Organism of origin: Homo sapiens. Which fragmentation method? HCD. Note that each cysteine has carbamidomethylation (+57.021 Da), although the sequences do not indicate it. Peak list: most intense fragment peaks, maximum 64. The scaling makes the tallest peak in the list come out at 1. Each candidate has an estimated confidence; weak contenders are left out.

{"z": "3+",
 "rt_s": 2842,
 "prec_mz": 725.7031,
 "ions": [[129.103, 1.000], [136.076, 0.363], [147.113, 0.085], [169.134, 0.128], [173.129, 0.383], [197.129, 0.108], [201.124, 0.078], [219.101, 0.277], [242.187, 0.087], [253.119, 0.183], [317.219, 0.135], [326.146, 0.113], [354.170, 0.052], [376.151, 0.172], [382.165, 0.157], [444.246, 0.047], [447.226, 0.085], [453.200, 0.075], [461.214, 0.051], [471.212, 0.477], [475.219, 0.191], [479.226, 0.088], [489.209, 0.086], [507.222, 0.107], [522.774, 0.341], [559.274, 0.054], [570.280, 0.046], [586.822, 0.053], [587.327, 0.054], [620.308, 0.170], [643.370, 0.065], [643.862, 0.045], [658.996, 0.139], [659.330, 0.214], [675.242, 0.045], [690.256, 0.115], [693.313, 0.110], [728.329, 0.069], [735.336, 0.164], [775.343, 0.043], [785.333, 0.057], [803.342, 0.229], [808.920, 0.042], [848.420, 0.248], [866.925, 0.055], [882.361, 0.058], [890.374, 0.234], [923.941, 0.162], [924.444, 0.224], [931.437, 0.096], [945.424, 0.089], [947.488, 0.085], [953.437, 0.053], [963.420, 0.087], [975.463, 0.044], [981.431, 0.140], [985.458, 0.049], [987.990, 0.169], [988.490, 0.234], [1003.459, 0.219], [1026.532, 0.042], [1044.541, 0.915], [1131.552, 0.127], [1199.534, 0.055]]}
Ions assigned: y1-H2O (129.103), y10 (1044.541), a2 (173.129), y10²⁺ (522.774), y8 (848.420), y18²⁺+i (988.490), b8 (890.374), y17²⁺+i (924.444), b9 (1003.459), y18³⁺+i (659.330), y6 (620.308), y18²⁺ (987.990), y7 (735.336), y17²⁺ (923.941), y18³⁺ (658.996), y3 (317.219), b10 (1131.552), y2-H2O (242.187), y1 (147.113), y9 (947.488), b2 (201.124), y12²⁺ (643.370), b5 (559.274), y11²⁺+i (587.327), y11²⁺ (586.822), b9-H2O (985.458), b4 (444.246), a9 (975.463), b7 (775.343), y10-H2O (1026.532), y15²⁺ (808.920)
Rank 1: SIKDDSEDLKPVIDGMDGIK
Reliability: near certain
PTMs: none
Chemical formula: C92H155N23O35S
Error: +4.5 ppm
Intensity explained: 59%
Bond coverage: 14 of 19
Organism: Homo sapiens
Stretches of unproven order: S1-I2, S6-E7, G15-D17, G18-I19